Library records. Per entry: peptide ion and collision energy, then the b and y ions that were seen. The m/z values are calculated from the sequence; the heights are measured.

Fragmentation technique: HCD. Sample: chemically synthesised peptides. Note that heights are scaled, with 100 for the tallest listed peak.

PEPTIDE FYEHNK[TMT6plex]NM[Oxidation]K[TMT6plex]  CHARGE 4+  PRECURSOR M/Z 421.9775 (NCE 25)
262.159 2 y2++
311.139 3 b2
319.181 1 y3++
346.145 2 b5++
350.185 2 b6+++
376.276 15 y1
388.200 2 b7+++
415.909 20 y6+++
437.211 1 b8+++
458.924 36 y7+++
497.810 6 y4++
513.278 100 y8+++
523.311 5 y2
524.774 5 b6++
554.831 16 y5++
581.796 5 b7++
623.361 2 y6++
637.354 5 y3

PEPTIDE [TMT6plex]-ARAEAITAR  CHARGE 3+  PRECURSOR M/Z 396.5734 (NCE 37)
175.119 100 y1
229.158 20 b2++
246.156 12 y2
301.207 13 b1
329.198 36 b4++
347.204 50 y3
364.716 29 b5++
421.258 29 b6++
460.288 34 y4
471.782 17 b7++
507.301 9 b8++
531.325 43 y5
657.388 9 b4
660.367 18 y6
728.425 11 b5
731.405 28 y7

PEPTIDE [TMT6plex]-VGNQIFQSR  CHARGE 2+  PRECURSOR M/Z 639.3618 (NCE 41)
175.119 42 y1
262.151 12 y2
329.239 22 b1
386.260 13 b2
390.210 8 y3
500.303 32 b3
537.278 15 y4
628.362 100 b4
650.362 7 y5
741.446 35 b5
778.421 6 y6
888.514 13 b6
892.464 5 y7
949.485 38 y8
1016.573 4 b7

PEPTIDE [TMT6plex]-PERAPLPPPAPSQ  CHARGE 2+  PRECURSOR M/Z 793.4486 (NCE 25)
147.076 25 y1
234.108 10 y2
331.161 79 y3
456.266 11 b2
495.800 19 b7++
544.327 34 b8++
592.853 14 b9++
596.304 33 y6
628.372 76 b10++
676.898 9 b11++
693.357 100 y7
720.414 47 b12++
893.541 94 b6
990.593 20 b7
1255.736 58 b10

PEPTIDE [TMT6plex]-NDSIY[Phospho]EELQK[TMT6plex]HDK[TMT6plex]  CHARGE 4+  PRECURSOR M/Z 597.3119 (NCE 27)
314.684 40 y3++
329.211 17 y4+++
344.213 4 b1
371.898 22 y5+++
376.276 32 y1
409.592 78 y6+++
452.606 34 y7+++
459.240 26 b2
491.303 34 y2
493.313 63 y4++
495.621 15 y8+++
546.272 40 b3
557.343 100 y5++
576.630 38 y9+++
613.885 59 y6++
628.362 48 y3
632.648 30 b11+++
643.336 31 y11+++
659.356 64 b4
670.991 29 b12+++
678.406 34 y7++
681.678 8 y12+++
742.927 29 y8++
864.442 24 y9++
902.386 15 b5
1031.428 17 b6
1160.471 25 b7
1273.555 4 b8

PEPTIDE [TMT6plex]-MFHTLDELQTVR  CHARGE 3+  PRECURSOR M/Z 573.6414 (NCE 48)
175.119 29 y1
274.187 7 y2
323.173 19 b3++
361.211 93 b1
373.696 12 b4++
375.235 7 y3
487.752 4 b6++
503.294 7 y4
508.279 100 b2
616.378 12 y5
645.338 12 b3
745.420 12 y6
860.447 11 y7
973.531 4 y8
974.497 2 b6
1074.579 2 y9